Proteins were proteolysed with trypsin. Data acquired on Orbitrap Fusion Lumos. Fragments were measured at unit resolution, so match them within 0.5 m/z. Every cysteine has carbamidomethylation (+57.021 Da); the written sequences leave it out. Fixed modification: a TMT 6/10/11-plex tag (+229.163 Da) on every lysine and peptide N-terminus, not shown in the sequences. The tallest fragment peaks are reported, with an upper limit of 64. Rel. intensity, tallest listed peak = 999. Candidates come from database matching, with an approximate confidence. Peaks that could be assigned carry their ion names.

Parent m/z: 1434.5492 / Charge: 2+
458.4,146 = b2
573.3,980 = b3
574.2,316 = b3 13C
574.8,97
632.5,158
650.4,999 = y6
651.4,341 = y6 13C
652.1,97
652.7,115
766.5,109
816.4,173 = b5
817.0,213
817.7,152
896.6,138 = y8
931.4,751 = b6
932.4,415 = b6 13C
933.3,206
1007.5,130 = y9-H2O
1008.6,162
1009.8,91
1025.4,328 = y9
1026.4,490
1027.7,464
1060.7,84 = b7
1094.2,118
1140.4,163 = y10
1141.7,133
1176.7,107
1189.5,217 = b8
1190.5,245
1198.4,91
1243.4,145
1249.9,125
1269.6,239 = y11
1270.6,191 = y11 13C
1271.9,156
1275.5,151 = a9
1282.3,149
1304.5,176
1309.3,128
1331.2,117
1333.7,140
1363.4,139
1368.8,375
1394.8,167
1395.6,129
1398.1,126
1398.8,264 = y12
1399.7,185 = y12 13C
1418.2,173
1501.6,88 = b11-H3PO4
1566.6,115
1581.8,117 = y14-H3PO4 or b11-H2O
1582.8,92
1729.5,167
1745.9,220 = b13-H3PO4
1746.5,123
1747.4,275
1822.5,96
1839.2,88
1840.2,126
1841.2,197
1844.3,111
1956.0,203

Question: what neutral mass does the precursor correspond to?
Subtract 1.00728 from the m/z and multiply the result by 2: 2867.084 Da.

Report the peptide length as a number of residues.
22 amino acid residues.

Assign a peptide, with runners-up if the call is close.
EVDQDDEENS[Phospho]EEDEMDSGTMVR
Certainty: 0.99